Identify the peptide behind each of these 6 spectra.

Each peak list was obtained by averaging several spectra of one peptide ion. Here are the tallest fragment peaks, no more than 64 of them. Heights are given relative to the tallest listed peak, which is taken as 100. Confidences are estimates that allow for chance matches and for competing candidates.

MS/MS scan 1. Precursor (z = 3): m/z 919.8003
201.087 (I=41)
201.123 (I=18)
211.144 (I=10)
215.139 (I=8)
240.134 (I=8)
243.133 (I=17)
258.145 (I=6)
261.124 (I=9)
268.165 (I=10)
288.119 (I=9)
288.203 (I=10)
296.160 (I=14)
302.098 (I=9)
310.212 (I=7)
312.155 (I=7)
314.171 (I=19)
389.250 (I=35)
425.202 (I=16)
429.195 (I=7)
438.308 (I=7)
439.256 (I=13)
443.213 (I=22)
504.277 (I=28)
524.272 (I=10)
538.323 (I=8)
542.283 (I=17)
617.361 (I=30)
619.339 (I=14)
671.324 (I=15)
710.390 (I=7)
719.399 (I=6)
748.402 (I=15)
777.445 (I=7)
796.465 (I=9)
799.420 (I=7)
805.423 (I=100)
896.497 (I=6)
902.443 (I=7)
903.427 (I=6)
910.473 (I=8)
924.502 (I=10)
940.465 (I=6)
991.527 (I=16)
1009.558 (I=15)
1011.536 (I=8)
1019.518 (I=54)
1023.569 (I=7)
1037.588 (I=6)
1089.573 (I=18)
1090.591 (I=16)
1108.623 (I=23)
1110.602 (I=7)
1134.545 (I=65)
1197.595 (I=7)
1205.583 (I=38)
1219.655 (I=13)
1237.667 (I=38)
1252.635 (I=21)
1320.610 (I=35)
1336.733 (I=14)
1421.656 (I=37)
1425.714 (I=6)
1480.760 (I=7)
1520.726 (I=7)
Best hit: EAIEVEKPIVEVTDADVDGMLDTLR
Estimated confidence: near certain, 99%
Identified fragments:
201.087 (I=41) [b2]
201.123 (I=18) [VT internal]
211.144 (I=10) [PI internal]
215.139 (I=8) [TL internal]
240.134 (I=8) [EK-H2O internal]
243.133 (I=17) [IE internal]
258.145 (I=6) [EK internal]
261.124 (I=9) [unassigned]
268.165 (I=10) [unassigned]
288.119 (I=9) [TDA internal]
288.203 (I=10) [y2]
296.160 (I=14) [b3-H2O]
302.098 (I=9) [DAD internal]
310.212 (I=7) [PIV internal]
312.155 (I=7) [unassigned]
314.171 (I=19) [b3]
389.250 (I=35) [y3]
425.202 (I=16) [b4-H2O]
429.195 (I=7) [unassigned]
438.308 (I=7) [KPIV internal]
439.256 (I=13) [PIVE internal]
443.213 (I=22) [b4]
504.277 (I=28) [y4]
524.272 (I=10) [b5-H2O]
538.323 (I=8) [PIVEV internal]
542.283 (I=17) [b5]
617.361 (I=30) [y5]
619.339 (I=14) [b11²⁺]
671.324 (I=15) [b6]
710.390 (I=7) [b13-H2O²⁺]
719.399 (I=6) [b13²⁺]
748.402 (I=15) [y6]
777.445 (I=7) [unassigned]
796.465 (I=9) [unassigned]
799.420 (I=7) [b7]
805.423 (I=100) [y7]
896.497 (I=6) [unassigned]
902.443 (I=7) [y8-H2O]
903.427 (I=6) [y8-NH3]
910.473 (I=8) [b17-H2O²⁺]
924.502 (I=10) [unassigned]
940.465 (I=6) [unassigned]
991.527 (I=16) [unassigned]
1009.558 (I=15) [b9]
1011.536 (I=8) [unassigned]
1019.518 (I=54) [y9]
1023.569 (I=7) [unassigned]
1037.588 (I=6) [unassigned]
1089.573 (I=18) [unassigned]
1090.591 (I=16) [unassigned]
1108.623 (I=23) [b10]
1110.602 (I=7) [unassigned]
1134.545 (I=65) [y10]
1197.595 (I=7) [unassigned]
1205.583 (I=38) [y11]
1219.655 (I=13) [b11-H2O]
1237.667 (I=38) [b11]
1252.635 (I=21) [unassigned]
1320.610 (I=35) [y12]
1336.733 (I=14) [b12]
1421.656 (I=37) [y13]
1425.714 (I=6) [unassigned]
1480.760 (I=7) [unassigned]
1520.726 (I=7) [y14]

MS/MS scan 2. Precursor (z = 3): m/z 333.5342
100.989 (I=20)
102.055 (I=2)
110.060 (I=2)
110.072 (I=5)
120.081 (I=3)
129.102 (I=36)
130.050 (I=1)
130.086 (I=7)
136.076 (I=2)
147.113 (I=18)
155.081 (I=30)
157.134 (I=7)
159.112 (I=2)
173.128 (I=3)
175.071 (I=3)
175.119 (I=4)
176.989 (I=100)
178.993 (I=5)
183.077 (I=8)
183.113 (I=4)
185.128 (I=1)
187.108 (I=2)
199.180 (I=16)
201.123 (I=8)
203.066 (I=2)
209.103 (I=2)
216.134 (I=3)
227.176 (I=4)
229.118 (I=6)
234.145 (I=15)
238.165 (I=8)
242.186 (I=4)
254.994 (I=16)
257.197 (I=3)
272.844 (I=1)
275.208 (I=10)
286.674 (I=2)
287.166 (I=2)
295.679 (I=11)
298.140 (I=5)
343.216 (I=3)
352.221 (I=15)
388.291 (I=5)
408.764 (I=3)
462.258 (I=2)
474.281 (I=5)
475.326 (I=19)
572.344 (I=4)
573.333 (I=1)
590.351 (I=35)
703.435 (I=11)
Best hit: E(-18.01)ALLDSLKK
Estimated confidence: near certain, 99%
Identified fragments:
100.989 (I=20) [unassigned]
102.055 (I=2) [unassigned]
110.060 (I=2) [unassigned]
110.072 (I=5) [unassigned]
120.081 (I=3) [unassigned]
129.102 (I=36) [y1-H2O]
130.050 (I=1) [unassigned]
130.086 (I=7) [y1-NH3]
136.076 (I=2) [unassigned]
147.113 (I=18) [y1]
155.081 (I=30) [a2]
157.134 (I=7) [unassigned]
159.112 (I=2) [unassigned]
173.128 (I=3) [unassigned]
175.071 (I=3) [unassigned]
175.119 (I=4) [unassigned]
176.989 (I=100) [unassigned]
178.993 (I=5) [unassigned]
183.077 (I=8) [b2]
183.113 (I=4) [unassigned]
185.128 (I=1) [unassigned]
187.108 (I=2) [unassigned]
199.180 (I=16) [unassigned]
201.123 (I=8) [unassigned]
203.066 (I=2) [unassigned]
209.103 (I=2) [unassigned]
216.134 (I=3) [unassigned]
227.176 (I=4) [unassigned]
229.118 (I=6) [unassigned]
234.145 (I=15) [unassigned]
238.165 (I=8) [y4²⁺]
242.186 (I=4) [unassigned]
254.994 (I=16) [unassigned]
257.197 (I=3) [y2-H2O]
272.844 (I=1) [y7³⁺]
275.208 (I=10) [y2]
286.674 (I=2) [y5-H2O²⁺]
287.166 (I=2) [y5-NH3²⁺]
295.679 (I=11) [y5²⁺]
298.140 (I=5) [unassigned]
343.216 (I=3) [y6-H2O²⁺]
352.221 (I=15) [y6²⁺]
388.291 (I=5) [y3]
408.764 (I=3) [y7²⁺]
462.258 (I=2) [unassigned]
474.281 (I=5) [unassigned]
475.326 (I=19) [y4]
572.344 (I=4) [y5-H2O]
573.333 (I=1) [unassigned]
590.351 (I=35) [y5]
703.435 (I=11) [y6]

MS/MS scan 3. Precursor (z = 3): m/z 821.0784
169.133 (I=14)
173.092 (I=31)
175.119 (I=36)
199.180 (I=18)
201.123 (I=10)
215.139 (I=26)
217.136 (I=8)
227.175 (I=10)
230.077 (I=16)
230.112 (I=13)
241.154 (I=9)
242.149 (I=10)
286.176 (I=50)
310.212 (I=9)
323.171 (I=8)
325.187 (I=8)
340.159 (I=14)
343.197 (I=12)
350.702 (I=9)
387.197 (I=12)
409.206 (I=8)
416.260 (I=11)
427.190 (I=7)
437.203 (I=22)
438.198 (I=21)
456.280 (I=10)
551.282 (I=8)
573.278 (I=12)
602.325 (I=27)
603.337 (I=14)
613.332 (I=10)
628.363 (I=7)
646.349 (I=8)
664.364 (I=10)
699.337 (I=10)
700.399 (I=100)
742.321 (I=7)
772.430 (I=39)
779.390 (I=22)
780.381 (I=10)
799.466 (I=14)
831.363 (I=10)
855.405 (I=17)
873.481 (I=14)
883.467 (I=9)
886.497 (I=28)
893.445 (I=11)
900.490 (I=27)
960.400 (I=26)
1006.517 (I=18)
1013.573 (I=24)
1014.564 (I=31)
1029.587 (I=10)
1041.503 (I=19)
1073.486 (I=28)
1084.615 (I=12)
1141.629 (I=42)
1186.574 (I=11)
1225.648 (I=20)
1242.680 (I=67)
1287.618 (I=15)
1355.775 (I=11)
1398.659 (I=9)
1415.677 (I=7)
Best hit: DNPPQDLIDLN(+0.98)PNQSVPTLVDR
Estimated confidence: very likely, 90%
Identified fragments:
169.133 (I=14) [unassigned]
173.092 (I=31) [unassigned]
175.119 (I=36) [y1]
199.180 (I=18) [unassigned]
201.123 (I=10) [unassigned]
215.139 (I=26) [unassigned]
217.136 (I=8) [unassigned]
227.175 (I=10) [unassigned]
230.077 (I=16) [b2]
230.112 (I=13) [unassigned]
241.154 (I=9) [unassigned]
242.149 (I=10) [unassigned]
286.176 (I=50) [unassigned]
310.212 (I=9) [unassigned]
323.171 (I=8) [PPQ internal]
325.187 (I=8) [unassigned]
340.159 (I=14) [PNQ internal]
343.197 (I=12) [unassigned]
350.702 (I=9) [y6²⁺]
387.197 (I=12) [unassigned]
409.206 (I=8) [unassigned]
416.260 (I=11) [unassigned]
427.190 (I=7) [PNQS internal]
437.203 (I=22) [unassigned]
438.198 (I=21) [PPQD internal]
456.280 (I=10) [unassigned]
551.282 (I=8) [PPQDL internal]
573.278 (I=12) [unassigned]
602.325 (I=27) [unassigned]
603.337 (I=14) [y5]
613.332 (I=10) [y11²⁺]
628.363 (I=7) [unassigned]
646.349 (I=8) [unassigned]
664.364 (I=10) [PPQDLI internal]
699.337 (I=10) [unassigned]
700.399 (I=100) [y6]
742.321 (I=7) [unassigned]
772.430 (I=39) [unassigned]
779.390 (I=22) [unassigned]
780.381 (I=10) [unassigned]
799.466 (I=14) [y7]
831.363 (I=10) [unassigned]
855.405 (I=17) [unassigned]
873.481 (I=14) [unassigned]
883.467 (I=9) [unassigned]
886.497 (I=28) [y8]
893.445 (I=11) [b8]
900.490 (I=27) [unassigned]
960.400 (I=26) [unassigned]
1006.517 (I=18) [unassigned]
1013.573 (I=24) [unassigned]
1014.564 (I=31) [y9]
1029.587 (I=10) [unassigned]
1041.503 (I=19) [unassigned]
1073.486 (I=28) [unassigned]
1084.615 (I=12) [unassigned]
1141.629 (I=42) [unassigned]
1186.574 (I=11) [unassigned]
1225.648 (I=20) [y11]
1242.680 (I=67) [unassigned]
1287.618 (I=15) [unassigned]
1355.775 (I=11) [unassigned]
1398.659 (I=9) [unassigned]
1415.677 (I=7) [unassigned]

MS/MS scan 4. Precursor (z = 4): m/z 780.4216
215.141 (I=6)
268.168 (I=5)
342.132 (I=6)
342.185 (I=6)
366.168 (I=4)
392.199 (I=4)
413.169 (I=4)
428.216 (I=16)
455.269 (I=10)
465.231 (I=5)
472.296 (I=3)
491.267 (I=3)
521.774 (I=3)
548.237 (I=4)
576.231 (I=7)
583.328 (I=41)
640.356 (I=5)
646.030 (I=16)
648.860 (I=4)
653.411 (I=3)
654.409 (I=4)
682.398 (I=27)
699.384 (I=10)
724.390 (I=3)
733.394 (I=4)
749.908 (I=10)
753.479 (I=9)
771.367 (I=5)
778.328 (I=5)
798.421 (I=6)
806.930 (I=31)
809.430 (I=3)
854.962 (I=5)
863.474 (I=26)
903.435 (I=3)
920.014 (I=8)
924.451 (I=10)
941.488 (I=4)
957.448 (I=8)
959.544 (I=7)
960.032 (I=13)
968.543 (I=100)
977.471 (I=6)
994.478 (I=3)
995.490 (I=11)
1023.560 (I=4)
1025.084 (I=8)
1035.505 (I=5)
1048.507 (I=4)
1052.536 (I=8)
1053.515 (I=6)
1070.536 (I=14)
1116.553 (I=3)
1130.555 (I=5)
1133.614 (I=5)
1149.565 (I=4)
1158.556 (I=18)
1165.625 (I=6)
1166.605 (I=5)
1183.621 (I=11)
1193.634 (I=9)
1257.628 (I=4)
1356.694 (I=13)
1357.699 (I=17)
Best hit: EKGLDNNWLIPLLNTTQQPALAELRDR
Estimated confidence: very likely, 90%
Identified fragments:
215.141 (I=6) [unassigned]
268.168 (I=5) [unassigned]
342.132 (I=6) [unassigned]
342.185 (I=6) [unassigned]
366.168 (I=4) [unassigned]
392.199 (I=4) [unassigned]
413.169 (I=4) [unassigned]
428.216 (I=16) [unassigned]
455.269 (I=10) [unassigned]
465.231 (I=5) [unassigned]
472.296 (I=3) [unassigned]
491.267 (I=3) [unassigned]
521.774 (I=3) [unassigned]
548.237 (I=4) [unassigned]
576.231 (I=7) [unassigned]
583.328 (I=41) [unassigned]
640.356 (I=5) [unassigned]
646.030 (I=16) [y17³⁺]
648.860 (I=4) [y11²⁺]
653.411 (I=3) [unassigned]
654.409 (I=4) [unassigned]
682.398 (I=27) [unassigned]
699.384 (I=10) [y12²⁺]
724.390 (I=3) [unassigned]
733.394 (I=4) [unassigned]
749.908 (I=10) [y13²⁺]
753.479 (I=9) [unassigned]
771.367 (I=5) [b7]
778.328 (I=5) [unassigned]
798.421 (I=6) [y14-NH3²⁺]
806.930 (I=31) [y14²⁺]
809.430 (I=3) [unassigned]
854.962 (I=5) [y15-NH3²⁺]
863.474 (I=26) [y15²⁺]
903.435 (I=3) [unassigned]
920.014 (I=8) [y16²⁺]
924.451 (I=10) [unassigned]
941.488 (I=4) [unassigned]
957.448 (I=8) [b8]
959.544 (I=7) [y17-H2O²⁺]
960.032 (I=13) [y17-NH3²⁺]
968.543 (I=100) [y17²⁺]
977.471 (I=6) [unassigned]
994.478 (I=3) [unassigned]
995.490 (I=11) [unassigned]
1023.560 (I=4) [y9-NH3]
1025.084 (I=8) [y18²⁺]
1035.505 (I=5) [unassigned]
1048.507 (I=4) [unassigned]
1052.536 (I=8) [unassigned]
1053.515 (I=6) [b9-NH3]
1070.536 (I=14) [b9]
1116.553 (I=3) [unassigned]
1130.555 (I=5) [unassigned]
1133.614 (I=5) [unassigned]
1149.565 (I=4) [unassigned]
1158.556 (I=18) [unassigned]
1165.625 (I=6) [unassigned]
1166.605 (I=5) [unassigned]
1183.621 (I=11) [b10]
1193.634 (I=9) [unassigned]
1257.628 (I=4) [unassigned]
1356.694 (I=13) [unassigned]
1357.699 (I=17) [unassigned]

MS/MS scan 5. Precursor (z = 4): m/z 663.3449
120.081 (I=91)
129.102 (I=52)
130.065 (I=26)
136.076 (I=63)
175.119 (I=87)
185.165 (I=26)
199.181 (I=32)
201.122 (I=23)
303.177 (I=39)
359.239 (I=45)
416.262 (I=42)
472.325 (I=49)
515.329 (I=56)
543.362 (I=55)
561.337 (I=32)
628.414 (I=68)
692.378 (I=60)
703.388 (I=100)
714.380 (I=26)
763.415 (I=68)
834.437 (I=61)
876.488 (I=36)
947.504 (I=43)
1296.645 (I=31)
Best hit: EIKIDDVAAAAGTVGYELMC(+57.02)ALALR
Estimated confidence: very likely, 90%
Identified fragments:
120.081 (I=91) [unassigned]
129.102 (I=52) [unassigned]
130.065 (I=26) [unassigned]
136.076 (I=63) [immonium Y]
175.119 (I=87) [y1]
185.165 (I=26) [unassigned]
199.181 (I=32) [unassigned]
201.122 (I=23) [TV internal]
303.177 (I=39) [unassigned]
359.239 (I=45) [y3]
416.262 (I=42) [unassigned]
472.325 (I=49) [y4]
515.329 (I=56) [unassigned]
543.362 (I=55) [y5]
561.337 (I=32) [unassigned]
628.414 (I=68) [unassigned]
692.378 (I=60) [unassigned]
703.388 (I=100) [y6]
714.380 (I=26) [b6]
763.415 (I=68) [unassigned]
834.437 (I=61) [y7]
876.488 (I=36) [unassigned]
947.504 (I=43) [y8]
1296.645 (I=31) [y11]

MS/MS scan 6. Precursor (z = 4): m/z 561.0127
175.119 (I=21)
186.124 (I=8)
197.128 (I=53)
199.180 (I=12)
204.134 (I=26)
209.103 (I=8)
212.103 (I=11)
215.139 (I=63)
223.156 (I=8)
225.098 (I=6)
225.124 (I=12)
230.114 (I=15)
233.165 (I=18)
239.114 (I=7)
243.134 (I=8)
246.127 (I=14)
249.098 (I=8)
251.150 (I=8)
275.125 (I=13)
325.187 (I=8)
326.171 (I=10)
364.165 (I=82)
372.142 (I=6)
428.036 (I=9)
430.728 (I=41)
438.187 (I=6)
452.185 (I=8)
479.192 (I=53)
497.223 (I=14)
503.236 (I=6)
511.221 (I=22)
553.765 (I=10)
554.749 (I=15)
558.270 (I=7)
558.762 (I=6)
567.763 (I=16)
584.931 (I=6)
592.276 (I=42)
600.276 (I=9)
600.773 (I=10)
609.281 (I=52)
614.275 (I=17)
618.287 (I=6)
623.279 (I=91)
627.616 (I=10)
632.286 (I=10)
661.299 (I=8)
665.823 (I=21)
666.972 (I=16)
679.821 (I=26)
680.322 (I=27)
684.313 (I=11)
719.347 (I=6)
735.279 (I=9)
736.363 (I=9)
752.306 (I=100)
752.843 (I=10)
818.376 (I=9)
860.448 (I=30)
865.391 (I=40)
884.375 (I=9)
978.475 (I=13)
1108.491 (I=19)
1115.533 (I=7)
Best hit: ELTQQHHHDHLIC(+57.02)LDC(+57.02)GK
Estimated confidence: near certain, 99%
Identified fragments:
175.119 (I=21) [unassigned]
186.124 (I=8) [y2-H2O]
197.128 (I=53) [unassigned]
199.180 (I=12) [unassigned]
204.134 (I=26) [y2]
209.103 (I=8) [unassigned]
212.103 (I=11) [TQ-H2O internal]
215.139 (I=63) [a2]
223.156 (I=8) [HL-CO internal]
225.098 (I=6) [unassigned]
225.124 (I=12) [b2-H2O]
230.114 (I=15) [TQ internal]
233.165 (I=18) [unassigned]
239.114 (I=7) [unassigned]
243.134 (I=8) [b2]
246.127 (I=14) [unassigned]
249.098 (I=8) [unassigned]
251.150 (I=8) [HL internal]
275.125 (I=13) [HH internal]
325.187 (I=8) [unassigned]
326.171 (I=10) [b3-H2O]
364.165 (I=82) [y3]
372.142 (I=6) [unassigned]
428.036 (I=9) [unassigned]
430.728 (I=41) [unassigned]
438.187 (I=6) [unassigned]
452.185 (I=8) [unassigned]
479.192 (I=53) [y4]
497.223 (I=14) [unassigned]
503.236 (I=6) [HDHL internal]
511.221 (I=22) [unassigned]
553.765 (I=10) [unassigned]
554.749 (I=15) [b9-H2O²⁺]
558.270 (I=7) [y9²⁺]
558.762 (I=6) [y9²⁺ iso1]
567.763 (I=16) [unassigned]
584.931 (I=6) [unassigned]
592.276 (I=42) [y5]
600.276 (I=9) [unassigned]
600.773 (I=10) [unassigned]
609.281 (I=52) [unassigned]
614.275 (I=17) [unassigned]
618.287 (I=6) [unassigned]
623.279 (I=91) [b10-H2O²⁺]
627.616 (I=10) [unassigned]
632.286 (I=10) [b10²⁺]
661.299 (I=8) [unassigned]
665.823 (I=21) [unassigned]
666.972 (I=16) [y16³⁺]
679.821 (I=26) [b11-H2O²⁺]
680.322 (I=27) [b11-H2O²⁺ iso1]
684.313 (I=11) [y11²⁺]
719.347 (I=6) [b6-H2O]
735.279 (I=9) [y6-NH3]
736.363 (I=9) [b12-H2O²⁺]
752.306 (I=100) [y6]
752.843 (I=10) [y12²⁺]
818.376 (I=9) [unassigned]
860.448 (I=30) [unassigned]
865.391 (I=40) [y7]
884.375 (I=9) [unassigned]
978.475 (I=13) [y8]
1108.491 (I=19) [b9-H2O]
1115.533 (I=7) [y9]

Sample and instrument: Derived from Escherichia coli. Note that fragmentation was by HCD.